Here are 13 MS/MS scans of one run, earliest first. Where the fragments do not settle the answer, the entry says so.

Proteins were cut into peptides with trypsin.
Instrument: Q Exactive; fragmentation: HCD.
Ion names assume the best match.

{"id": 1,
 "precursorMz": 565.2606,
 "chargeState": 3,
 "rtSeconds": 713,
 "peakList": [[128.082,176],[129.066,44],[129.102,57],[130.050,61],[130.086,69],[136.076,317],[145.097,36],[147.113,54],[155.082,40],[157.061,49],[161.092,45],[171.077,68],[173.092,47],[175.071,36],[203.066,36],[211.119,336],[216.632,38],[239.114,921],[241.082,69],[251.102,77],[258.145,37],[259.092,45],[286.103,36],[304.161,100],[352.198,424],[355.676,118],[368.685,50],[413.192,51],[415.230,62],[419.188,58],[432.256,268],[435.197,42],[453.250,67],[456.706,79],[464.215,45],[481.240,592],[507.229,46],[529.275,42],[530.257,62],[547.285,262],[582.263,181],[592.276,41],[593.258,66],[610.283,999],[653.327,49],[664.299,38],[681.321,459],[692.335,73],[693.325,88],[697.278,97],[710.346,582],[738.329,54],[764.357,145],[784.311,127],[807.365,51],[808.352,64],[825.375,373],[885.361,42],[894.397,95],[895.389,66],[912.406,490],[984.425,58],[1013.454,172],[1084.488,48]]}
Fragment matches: 147.11: y1 +K, 432.26: y3 +RE, 216.63: y3^2+, 547.29: y4 +D, 710.35: y5 +Y, 355.68: y5^2+, 825.38: y6 +D, 413.19: y6^2+, 912.41: y7 +S, 456.71: y7^2+, 1013.45: y8 +T, 507.23: y8^2+, 1084.49: y9 +A, 481.24: b4, 610.28: b5 +E, 681.32: b6 +A, 984.43: b9 +TSD, 129.10: y1-H2O, 130.09: y1-NH3, 258.15: y2-H2O, 415.23: y3-NH3, 529.28: y4-H2O, 530.26: y4-NH3, 692.34: y5-H2O, 693.33: y5-NH3, 807.37: y6-H2O, 808.35: y6-NH3, 894.40: y7-H2O, 239.11: b2-H2O, 352.20: b3-H2O, 464.22: b4-NH3, 592.28: b5-H2O, 593.26: b5-NH3, 664.30: b6-NH3, 764.36: b7-H2O, 653.33: a6, 145.10: int(AT-CO), 155.08: int(AT-H2O), 173.09: int(AT), 175.07: int(SD-CO), 203.07: int(SD), 241.08: int(E[Dehydrated]E), 435.20: int(YDR), 136.08: Imm-Y
Match: QQIE[Dehydrated]EATSDYDREK [favoured, 70%] / QQIEE[Dehydrated]ATSDYDREK [outside chance, 15%]
The fragments leave the site open.

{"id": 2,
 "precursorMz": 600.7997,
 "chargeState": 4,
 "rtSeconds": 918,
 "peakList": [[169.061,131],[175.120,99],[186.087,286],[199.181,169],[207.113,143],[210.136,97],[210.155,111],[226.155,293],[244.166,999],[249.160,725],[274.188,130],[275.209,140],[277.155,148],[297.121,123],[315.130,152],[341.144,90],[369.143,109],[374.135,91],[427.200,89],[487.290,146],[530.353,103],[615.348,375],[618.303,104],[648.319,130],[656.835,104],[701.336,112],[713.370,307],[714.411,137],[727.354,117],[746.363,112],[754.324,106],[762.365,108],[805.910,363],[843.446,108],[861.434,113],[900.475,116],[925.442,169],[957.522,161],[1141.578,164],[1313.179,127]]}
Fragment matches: 275.21: y2 +KK, 487.29: y4 +PN[Deamidated], 615.35: y5 +Q, 1141.58: y10, 656.84: y12^2+ +GN, 713.37: y13^2+ +L, 805.91: y15^2+ +GQ, 186.09: b2 +AN, 315.13: b3 +E, 648.32: y12-NH3^2+, 861.43: y16-NH3^2+, 169.06: b2-NH3, 297.12: b3-H2O, 369.14: b4-NH3, 341.14: int(DQP)
Match: ANEAYLQGQLGNPKGEDQPN[Deamidated]KK [probable, 90%]

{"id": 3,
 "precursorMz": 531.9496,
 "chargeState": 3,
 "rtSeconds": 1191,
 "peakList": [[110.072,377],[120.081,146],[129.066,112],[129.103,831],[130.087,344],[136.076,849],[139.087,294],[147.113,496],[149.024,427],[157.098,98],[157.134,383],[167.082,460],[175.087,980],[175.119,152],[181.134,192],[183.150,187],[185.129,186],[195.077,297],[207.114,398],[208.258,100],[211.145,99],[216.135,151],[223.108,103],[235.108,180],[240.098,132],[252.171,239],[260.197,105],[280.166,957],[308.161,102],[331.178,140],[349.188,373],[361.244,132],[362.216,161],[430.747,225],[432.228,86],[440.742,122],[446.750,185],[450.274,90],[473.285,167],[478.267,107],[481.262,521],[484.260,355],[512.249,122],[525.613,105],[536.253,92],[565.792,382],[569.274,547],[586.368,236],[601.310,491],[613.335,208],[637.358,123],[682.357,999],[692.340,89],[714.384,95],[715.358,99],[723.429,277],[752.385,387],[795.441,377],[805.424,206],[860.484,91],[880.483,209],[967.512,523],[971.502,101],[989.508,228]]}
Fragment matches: 175.12: y1 +R, 473.29: y4 +QIG, 586.37: y5 +I, 723.43: y6 +H, 362.22: y6^2+, 860.48: y7 +H, 430.75: y7^2+, 240.10: b2-NH3, 525.61: prec-H2O^3+, 110.07: Imm-H, 120.08: Imm-F
Match: QQESFIHHIQIGR with an M+1 precursor [probable, 85%]

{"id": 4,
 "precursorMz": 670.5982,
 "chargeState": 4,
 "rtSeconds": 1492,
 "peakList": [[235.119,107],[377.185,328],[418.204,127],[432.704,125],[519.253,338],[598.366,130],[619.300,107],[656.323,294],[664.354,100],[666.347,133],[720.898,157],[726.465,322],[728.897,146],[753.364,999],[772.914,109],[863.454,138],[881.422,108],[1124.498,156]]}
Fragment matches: 418.20: y4, 519.25: y5 +T, 753.36: y7 +PH, 377.19: y7^2+, 881.42: y8 +Q, 1124.50: y11 +GDA, 619.30: y12^2+ +L, 598.37: b5, 726.47: b6 +K, 664.35: b11^2+, 720.90: b12^2+ +L, 863.45: b15^2+ +LGD, 432.70: y8-NH3^2+, 235.12: int(PH)
Match: TRILNKPMNMQLLGDAQPHTGGER with an M+2 precursor [probable, 90%]

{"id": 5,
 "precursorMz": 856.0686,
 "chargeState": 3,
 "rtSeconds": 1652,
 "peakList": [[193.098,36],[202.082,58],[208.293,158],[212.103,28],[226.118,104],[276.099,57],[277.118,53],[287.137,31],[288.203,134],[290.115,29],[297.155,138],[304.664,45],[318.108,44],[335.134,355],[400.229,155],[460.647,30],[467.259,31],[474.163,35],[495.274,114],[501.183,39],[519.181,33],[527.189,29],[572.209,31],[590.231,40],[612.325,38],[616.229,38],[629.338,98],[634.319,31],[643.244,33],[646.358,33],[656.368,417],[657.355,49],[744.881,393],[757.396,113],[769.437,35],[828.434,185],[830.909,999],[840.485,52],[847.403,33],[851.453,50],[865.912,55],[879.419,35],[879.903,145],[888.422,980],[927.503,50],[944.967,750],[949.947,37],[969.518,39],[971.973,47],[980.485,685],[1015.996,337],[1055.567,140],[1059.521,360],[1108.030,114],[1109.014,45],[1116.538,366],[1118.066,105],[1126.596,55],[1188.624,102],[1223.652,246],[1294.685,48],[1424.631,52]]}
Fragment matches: 646.36: y5, 744.88: y12^2+, 830.91: y14^2+ +GD, 888.42: y15^2+ +N[Deamidated], 944.97: y16^2+ +L, 980.49: y17^2+ +A, 1016.00: y18^2+ +A, 1059.52: y19^2+ +S, 1116.54: y20^2+ +N, 335.13: b3 +NGY, 287.14: y2-NH3, 757.40: y6-H2O, 879.42: y15-H2O^2+, 879.90: y15-NH3^2+, 971.97: y17-NH3^2+, 1108.03: y20-NH3^2+, 318.11: b3-NH3, 519.18: b5-NH3, 590.23: b6-NH3, 202.08: int(NS)
Match: NGYNSAALN[Deamidated]GDMNQALREQTLER [probable, 90%]

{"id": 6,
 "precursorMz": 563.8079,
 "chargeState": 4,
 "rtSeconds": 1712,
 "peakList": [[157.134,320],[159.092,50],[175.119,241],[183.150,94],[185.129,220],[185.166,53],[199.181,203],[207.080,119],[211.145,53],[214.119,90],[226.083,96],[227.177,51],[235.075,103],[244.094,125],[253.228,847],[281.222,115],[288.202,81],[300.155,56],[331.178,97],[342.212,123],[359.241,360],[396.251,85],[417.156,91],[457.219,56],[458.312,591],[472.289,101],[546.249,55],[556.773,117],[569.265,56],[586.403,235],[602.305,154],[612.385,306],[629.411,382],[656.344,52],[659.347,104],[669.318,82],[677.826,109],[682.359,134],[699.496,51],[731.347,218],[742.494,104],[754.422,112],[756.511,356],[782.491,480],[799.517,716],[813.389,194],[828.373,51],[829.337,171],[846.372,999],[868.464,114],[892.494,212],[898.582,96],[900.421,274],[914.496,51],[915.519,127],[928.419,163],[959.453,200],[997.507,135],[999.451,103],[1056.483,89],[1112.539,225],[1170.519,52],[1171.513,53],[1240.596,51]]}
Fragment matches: 175.12: y1 +R, 288.20: y2 +L, 359.24: y3 +A, 458.31: y4 +V, 629.41: y5 +K[Carbamyl], 742.49: y6 +I, 799.52: y7 +G, 898.58: y8 +V, 185.13: b2 +LA, 300.16: b3 +D, 754.42: b7, 868.46: b8 +N, 997.51: b9 +E, 1112.54: b10 +D, 556.77: b10^2+, 1240.60: b11 +Q, 677.83: b12^2+ +N, 342.21: y3-NH3, 612.39: y5-NH3, 782.49: y7-NH3, 669.32: b12-NH3^2+, 157.13: a2, 214.12: int(NV), 226.08: int(NE-H2O), 244.09: int(NE)
Match: LADLRGQNEDQNVGIK[Carbamyl]VALR [probable, 90%]

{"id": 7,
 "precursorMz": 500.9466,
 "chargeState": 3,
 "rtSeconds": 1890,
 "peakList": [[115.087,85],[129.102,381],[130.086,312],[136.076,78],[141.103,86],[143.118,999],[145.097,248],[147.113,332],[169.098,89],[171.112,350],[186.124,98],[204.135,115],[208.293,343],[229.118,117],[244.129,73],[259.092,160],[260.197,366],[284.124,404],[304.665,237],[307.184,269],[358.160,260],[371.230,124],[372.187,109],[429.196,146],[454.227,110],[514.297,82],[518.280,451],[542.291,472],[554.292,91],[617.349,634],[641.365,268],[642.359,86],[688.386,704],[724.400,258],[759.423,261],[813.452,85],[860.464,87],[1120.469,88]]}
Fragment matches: 147.11: y1 +K, 260.20: y2 +L, 518.28: y4 +EE, 617.35: y5 +V, 688.39: y6 +A, 759.42: y7 +A, 860.46: y8 +T, 171.11: b2 +GI, 542.29: b5 +DK[Carbamidomethyl]A, 641.37: b6 +V, 813.45: b8 +TA, 129.10: y1-H2O, 130.09: y1-NH3, 371.23: y3-H2O, 454.23: b4-NH3, 724.40: b7-H2O, 143.12: a2, 514.30: a5, 229.12: int(ID), 244.13: int(TAA), 259.09: int(EE), 358.16: int(VEE), 372.19: int(DK[Carbamidomethyl]A), 429.20: int(AVEE)
Match: GIDK[Carbamidomethyl]AVTAAVEELK [uncertain, 40%] / GID[Carbamidomethyl]KAVTAAVEELK [outside chance, 20%] / [Carbamidomethyl]-GIDKAVTAAVEELK [outside chance, 10%]
The fragments leave the site open.

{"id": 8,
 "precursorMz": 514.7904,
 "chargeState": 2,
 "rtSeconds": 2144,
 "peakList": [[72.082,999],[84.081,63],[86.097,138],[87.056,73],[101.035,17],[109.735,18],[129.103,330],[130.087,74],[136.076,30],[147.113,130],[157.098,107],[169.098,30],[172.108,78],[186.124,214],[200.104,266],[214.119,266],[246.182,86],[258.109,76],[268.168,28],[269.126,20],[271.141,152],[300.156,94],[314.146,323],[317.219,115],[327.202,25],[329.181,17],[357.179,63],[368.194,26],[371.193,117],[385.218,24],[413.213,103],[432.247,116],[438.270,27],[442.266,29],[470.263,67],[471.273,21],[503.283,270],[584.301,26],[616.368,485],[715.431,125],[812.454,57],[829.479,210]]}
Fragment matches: 147.11: y1 +K, 246.18: y2 +V, 317.22: y3 +A, 432.25: y4 +D, 503.28: y5 +A, 616.37: y6 +L, 715.43: y7 +V, 829.48: y8 +N, 101.04: b1 +[Carbamyl]-G, 200.10: b2 +V, 314.15: b3 +N, 413.21: b4 +V, 129.10: y1-H2O, 130.09: y1-NH3, 812.45: y8-NH3, 172.11: a2, 385.22: a4, 186.12: int(VN-CO), 214.12: int(VN), 258.11: int(ADA), 300.16: int(LAD), 327.20: int(NVL), 357.18: int(ADAV), 371.19: int(LADA), 72.08: Imm-V, 84.08: Imm-K-NH3, 86.10: Imm-L/I, 87.06: Imm-N
Match: [Carbamyl]-GVNVLADAVK [probable, 85%]

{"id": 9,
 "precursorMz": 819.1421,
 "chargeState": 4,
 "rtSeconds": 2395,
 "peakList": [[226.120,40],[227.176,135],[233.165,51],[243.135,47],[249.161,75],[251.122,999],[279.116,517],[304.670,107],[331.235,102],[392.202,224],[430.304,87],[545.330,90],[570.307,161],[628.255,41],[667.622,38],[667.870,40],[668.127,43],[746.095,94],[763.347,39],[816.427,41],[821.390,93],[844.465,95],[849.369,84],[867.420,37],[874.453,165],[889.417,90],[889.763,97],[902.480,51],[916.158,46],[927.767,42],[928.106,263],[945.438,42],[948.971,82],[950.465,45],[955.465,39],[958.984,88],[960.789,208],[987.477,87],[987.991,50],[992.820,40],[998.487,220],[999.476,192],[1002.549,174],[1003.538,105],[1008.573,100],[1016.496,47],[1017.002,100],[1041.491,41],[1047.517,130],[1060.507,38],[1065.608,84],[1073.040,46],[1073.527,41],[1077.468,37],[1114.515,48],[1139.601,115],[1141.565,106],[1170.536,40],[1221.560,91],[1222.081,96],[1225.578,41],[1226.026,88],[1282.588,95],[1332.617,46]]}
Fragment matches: 331.24: y3 +LAK, 430.30: y4 +V, 545.33: y5 +D, 874.45: y8 +DVD, 1002.55: y9 +K, 1139.60: y10 +H, 570.31: y10^2+, 816.43: y14^2+, 958.98: y17^2+ +GLD, 1016.50: y18^2+ +D, 1073.04: y19^2+ +L, 1141.57: y20^2+ +H, 889.42: y23^3+ +SHC[Carbamidomethyl], 927.77: y24^3+ +D, 960.79: y25^3+ +V, 998.49: y26^3+ +L, 1047.52: y27^3+ +F, 279.12: b2 +MF, 392.20: b3 +L, 763.35: b13^2+, 950.47: y17-NH3^2+, 251.12: a2, 928.11: y24^3+ isotope, 1017.00: y18^2+ isotope
Match: MFLVDSHC[Carbamidomethyl]HLDGLDYESLHKDVDDVLAK with an M+2 precursor [secure, 99%]

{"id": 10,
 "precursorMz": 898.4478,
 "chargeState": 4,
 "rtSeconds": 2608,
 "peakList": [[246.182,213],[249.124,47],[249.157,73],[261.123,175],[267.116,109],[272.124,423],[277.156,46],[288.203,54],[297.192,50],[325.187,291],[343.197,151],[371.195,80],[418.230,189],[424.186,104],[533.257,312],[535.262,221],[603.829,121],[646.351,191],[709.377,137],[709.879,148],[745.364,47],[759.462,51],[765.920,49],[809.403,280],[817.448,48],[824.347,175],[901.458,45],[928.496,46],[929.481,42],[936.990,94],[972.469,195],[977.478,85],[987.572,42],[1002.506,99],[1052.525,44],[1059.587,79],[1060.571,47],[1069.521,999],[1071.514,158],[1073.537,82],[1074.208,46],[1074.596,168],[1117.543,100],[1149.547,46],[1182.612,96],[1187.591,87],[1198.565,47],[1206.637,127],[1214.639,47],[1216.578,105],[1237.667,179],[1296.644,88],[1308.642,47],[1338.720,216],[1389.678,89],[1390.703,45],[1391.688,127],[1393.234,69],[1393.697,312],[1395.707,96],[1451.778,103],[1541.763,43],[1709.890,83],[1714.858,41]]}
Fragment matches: 759.46: y6, 987.57: y8 +EV, 1074.60: y9 +S, 1237.67: y10 +Y, 1338.72: y11 +T, 1451.78: y12 +L, 1052.53: y17^2+, 1308.64: y22^2+, 1073.54: y28^3+, 272.12: b3 +VDG, 371.20: b4 +V, 1216.58: b12, 1198.57: b12-H2O, 343.20: a4
Match: VDGVFTADPAKDPTATMYEQLTYSEVLEKELK with an M+2 precursor [uncertain, 60%] / VDGVFTADPAKDPTATMYEQ[Deamidated]LTYSEVLEKELK with an M+1 precursor [outside chance, 30%]
Either deamidation, or the instrument picked a heavier isotope.

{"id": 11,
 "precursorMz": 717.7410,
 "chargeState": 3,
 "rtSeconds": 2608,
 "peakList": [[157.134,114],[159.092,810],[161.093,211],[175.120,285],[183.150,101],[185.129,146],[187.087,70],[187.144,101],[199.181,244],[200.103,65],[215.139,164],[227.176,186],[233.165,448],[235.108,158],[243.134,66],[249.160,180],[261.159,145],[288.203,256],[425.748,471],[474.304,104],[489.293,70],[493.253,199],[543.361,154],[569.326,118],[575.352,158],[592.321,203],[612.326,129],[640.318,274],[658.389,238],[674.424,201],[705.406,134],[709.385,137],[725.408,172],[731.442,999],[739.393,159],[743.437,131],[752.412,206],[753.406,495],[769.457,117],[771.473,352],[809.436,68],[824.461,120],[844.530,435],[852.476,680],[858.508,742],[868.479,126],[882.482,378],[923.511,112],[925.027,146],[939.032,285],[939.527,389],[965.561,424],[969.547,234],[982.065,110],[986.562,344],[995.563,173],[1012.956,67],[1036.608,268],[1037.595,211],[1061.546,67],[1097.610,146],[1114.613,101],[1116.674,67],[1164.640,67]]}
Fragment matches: 161.09: y2 +AA, 543.36: y5 +RLL, 658.39: y6 +D, 771.47: y7 +L, 858.51: y8 +S, 986.56: y9 +Q, 1114.61: y10 +Q, 261.16: b2 +LF, 640.32: b6, 753.41: b7 +L, 852.48: b8 +V, 965.56: b9 +I, 1036.61: b10 +A, 1164.64: b11 +Q, 882.48: b16^2+, 939.03: b17^2+ +L, 995.56: b18^2+ +L, 969.55: y9-NH3, 1097.61: y10-NH3, 233.17: a2, 612.33: a6, 725.41: a7, 157.13: int(IA-CO), 185.13: int(IA), 199.18: int(LL-CO), 200.10: int(AQ), 227.18: int(LL), 939.53: b17^2+ isotope
Match: LFGGQHLVIAQQSLDRLLAA with an M+1 precursor [secure, 99%]

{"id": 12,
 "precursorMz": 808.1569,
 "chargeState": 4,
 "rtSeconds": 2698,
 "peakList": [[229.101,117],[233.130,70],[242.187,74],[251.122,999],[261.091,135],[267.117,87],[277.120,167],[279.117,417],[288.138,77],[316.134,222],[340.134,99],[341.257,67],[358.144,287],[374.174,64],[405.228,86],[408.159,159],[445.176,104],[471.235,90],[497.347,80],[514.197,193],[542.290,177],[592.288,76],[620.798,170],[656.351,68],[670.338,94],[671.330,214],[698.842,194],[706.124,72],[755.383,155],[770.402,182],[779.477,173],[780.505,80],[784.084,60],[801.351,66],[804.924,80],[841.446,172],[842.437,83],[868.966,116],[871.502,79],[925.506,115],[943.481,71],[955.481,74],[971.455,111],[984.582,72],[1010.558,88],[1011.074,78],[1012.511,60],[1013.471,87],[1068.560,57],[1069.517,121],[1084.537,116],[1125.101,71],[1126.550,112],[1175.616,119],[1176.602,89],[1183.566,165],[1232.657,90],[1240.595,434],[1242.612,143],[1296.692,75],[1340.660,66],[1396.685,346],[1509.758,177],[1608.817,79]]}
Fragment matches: 405.23: y3 +MVR, 542.29: y4 +H, 671.33: y5 +E, 770.40: y6 +V, 841.45: y7 +A, 955.48: y8 +N, 1012.51: y9 +G, 1069.52: y10 +G, 1126.55: y11 +G, 1183.57: y12 +G, 592.29: y12^2+, 1240.60: y13 +G, 620.80: y13^2+, 670.34: y14^2+ +V, 1396.69: y15 +G, 698.84: y15^2+, 1509.76: y16 +I, 755.38: y16^2+, 1608.82: y17 +V, 804.92: y17^2+, 868.97: y18^2+ +K, 925.51: y19^2+ +I, 1010.56: y21^2+ +AV, 1125.10: y23^2+ +ND, 1175.62: y24^2+ +T, 784.08: y24^3+, 1296.69: y26^2+ +EL, 279.12: b2 +MF, 408.16: b3 +E, 251.12: a2, 229.10: int(PM), 242.19: int(IK), 261.09: int(ME), 277.12: int(FE), 340.13: int(EPM-H2O), 341.26: int(VIK), 358.14: int(EPM), 374.17: int(FEP)
Match: MFEPMELTNDAVIKVIGVGGGGGNAVEHMVR with an M+2 precursor [secure, 99%]

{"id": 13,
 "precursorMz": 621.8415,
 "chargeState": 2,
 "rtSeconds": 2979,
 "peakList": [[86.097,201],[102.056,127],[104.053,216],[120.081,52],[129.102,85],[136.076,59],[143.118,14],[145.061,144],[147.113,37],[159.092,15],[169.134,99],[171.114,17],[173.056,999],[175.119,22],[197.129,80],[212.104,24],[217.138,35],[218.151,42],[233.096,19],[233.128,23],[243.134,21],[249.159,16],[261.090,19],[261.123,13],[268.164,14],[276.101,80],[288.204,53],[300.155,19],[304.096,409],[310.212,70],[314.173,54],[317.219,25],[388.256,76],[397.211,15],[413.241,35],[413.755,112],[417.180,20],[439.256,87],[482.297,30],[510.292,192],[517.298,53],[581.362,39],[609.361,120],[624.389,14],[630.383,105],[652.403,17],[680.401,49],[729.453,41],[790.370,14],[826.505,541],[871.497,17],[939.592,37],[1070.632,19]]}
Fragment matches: 147.11: y1 +K, 218.15: y2 +A, 317.22: y3 +V, 388.26: y4 +A, 517.30: y5 +E, 630.38: y6 +L, 729.45: y7 +V, 826.51: y8 +P, 413.76: y8^2+, 939.59: y9 +L, 1070.63: y10 +M, 173.06: b1 +[Carbamyl]-E, 304.10: b2 +M, 417.18: b3 +L, 129.10: y1-H2O, 145.06: a1, 276.10: a2, 143.12: int(AV-CO), 169.13: int(PV-CO), 171.11: int(AV), 197.13: int(PV), 243.13: int(LE), 300.16: int(EAV), 310.21: int(LPV), 314.17: int(LEA), 413.24: int(VLEA), 439.26: int(PVLE), 510.29: int(PVLEA), 609.36: int(PVLEAV), 86.10: Imm-L/I, 102.06: Imm-E, 104.05: Imm-M
Match: [Carbamyl]-EMLPVLEAVAK [probable, 90%]